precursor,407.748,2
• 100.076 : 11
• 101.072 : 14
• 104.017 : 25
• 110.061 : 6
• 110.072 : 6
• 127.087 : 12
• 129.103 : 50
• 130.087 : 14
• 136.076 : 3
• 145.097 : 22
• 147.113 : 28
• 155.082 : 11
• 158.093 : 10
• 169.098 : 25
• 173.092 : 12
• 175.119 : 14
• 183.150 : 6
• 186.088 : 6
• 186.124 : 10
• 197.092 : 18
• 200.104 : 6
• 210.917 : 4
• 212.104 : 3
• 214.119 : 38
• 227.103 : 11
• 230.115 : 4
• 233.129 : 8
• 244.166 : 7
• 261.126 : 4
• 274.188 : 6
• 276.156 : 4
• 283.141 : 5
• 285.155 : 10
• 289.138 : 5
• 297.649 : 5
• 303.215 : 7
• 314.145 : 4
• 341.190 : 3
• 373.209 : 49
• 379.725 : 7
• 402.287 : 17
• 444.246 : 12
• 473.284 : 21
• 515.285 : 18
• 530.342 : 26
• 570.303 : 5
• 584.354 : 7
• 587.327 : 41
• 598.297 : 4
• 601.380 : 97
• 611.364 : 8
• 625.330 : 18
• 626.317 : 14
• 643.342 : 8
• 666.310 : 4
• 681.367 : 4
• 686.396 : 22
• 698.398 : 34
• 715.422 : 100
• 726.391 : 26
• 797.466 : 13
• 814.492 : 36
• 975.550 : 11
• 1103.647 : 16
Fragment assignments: y1 +K (147.11), y2 +R (303.22), y3 +V (402.29), y4 +Q (530.34), y5 +A (601.38), y6 +N (715.42), b2 +VN (214.12), b3 +A (285.16), y1-18 (129.10), y1-17 (130.09), y5-17 (584.35), y6-17 (698.40), b2-17 (197.09), a2 (186.12), prec (814.49), int(NAQ) (314.15), immonium Q (101.07)
Matches:
1. VNAQVRK 0.99
Theoretical neutral mass: 813.4821 Da | Backbone bonds with an ion: 6 of 6 | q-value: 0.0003 | From protein: Pyridoxal 5'-phosphate synthase subunit PdxS (pdxS, P37527) | Organism: Bacillus subtilis | Measured neutral mass: 813.481 Da | Order not fixed by the main ion series: none

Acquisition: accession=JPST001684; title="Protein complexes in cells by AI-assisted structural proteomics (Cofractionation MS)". Origin (species): Bacillus subtilis subsp. subtilis str. 168. Enzyme used for proteolysis: trypsin. MS instrument: Q Exactive.